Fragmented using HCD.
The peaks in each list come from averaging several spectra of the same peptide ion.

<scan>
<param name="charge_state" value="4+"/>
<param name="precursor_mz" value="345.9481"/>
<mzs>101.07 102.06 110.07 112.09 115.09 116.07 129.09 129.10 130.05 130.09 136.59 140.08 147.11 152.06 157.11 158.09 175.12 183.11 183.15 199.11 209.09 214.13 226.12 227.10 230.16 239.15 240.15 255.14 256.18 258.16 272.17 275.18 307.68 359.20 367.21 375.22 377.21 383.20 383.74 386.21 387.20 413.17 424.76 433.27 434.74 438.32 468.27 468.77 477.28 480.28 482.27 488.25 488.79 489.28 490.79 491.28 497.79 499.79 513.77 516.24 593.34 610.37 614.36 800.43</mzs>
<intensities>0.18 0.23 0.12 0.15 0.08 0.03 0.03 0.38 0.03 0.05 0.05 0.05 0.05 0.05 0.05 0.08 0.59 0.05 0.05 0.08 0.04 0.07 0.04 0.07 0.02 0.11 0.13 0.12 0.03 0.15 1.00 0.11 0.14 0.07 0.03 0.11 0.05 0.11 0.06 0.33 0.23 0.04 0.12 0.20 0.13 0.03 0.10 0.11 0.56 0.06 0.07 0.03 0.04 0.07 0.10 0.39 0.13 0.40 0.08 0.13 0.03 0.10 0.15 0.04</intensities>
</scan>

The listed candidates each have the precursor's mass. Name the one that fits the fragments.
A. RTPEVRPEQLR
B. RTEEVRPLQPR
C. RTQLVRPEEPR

Select B (RTEEVRPLQPR). b and y ions matched to peaks: 3 for A, 13 for B and 7 for C.

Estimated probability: 99%
Marked peaks:
101.07: imm Q
102.06: imm E
112.09: imm R-NH3
136.59: y2++
157.11: y1-H2O
158.09: y1-NH3
175.12: y1
226.12: internal QP
230.16: a2
240.15: b2-H2O
255.14: y2-NH3
256.18: internal VR
258.16: b2
272.17: y2
359.20: a3
377.21: b6-H2O++
383.20: y3-NH3
383.74: y6++
386.21: b6++
387.20: b3
424.76: y7-NH3++
433.27: y7++
434.74: b7++
482.27: b8-H2O++
488.25: a4
488.79: y8-H2O++
489.28: y8-NH3++
491.28: b8++
497.79: y8++
516.24: b4
593.34: y5-NH3
610.37: y5